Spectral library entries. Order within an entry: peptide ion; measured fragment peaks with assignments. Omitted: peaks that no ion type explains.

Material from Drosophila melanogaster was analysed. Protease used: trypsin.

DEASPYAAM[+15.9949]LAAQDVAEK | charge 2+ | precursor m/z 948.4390
129.103|46 (y1-H2O+)
136.076|35 (Imm-Y)
147.113|22 (y1+)
245.078|100 (b2+)
316.115|85 (b3+)
332.161|52 (PYA internal)
347.192|41 (y3+)
403.202|32 (AAM[+15.9949]L internal)
617.301|45 (y12++)
747.368|69 (y14++)
760.390|68 (y7+)
831.431|84 (y8+)
944.508|60 (y9+)
1091.537|38 (y10+)
1098.574|38 (y11-CH4SO+)
1162.571|39 (y11+)
Match probability: 99%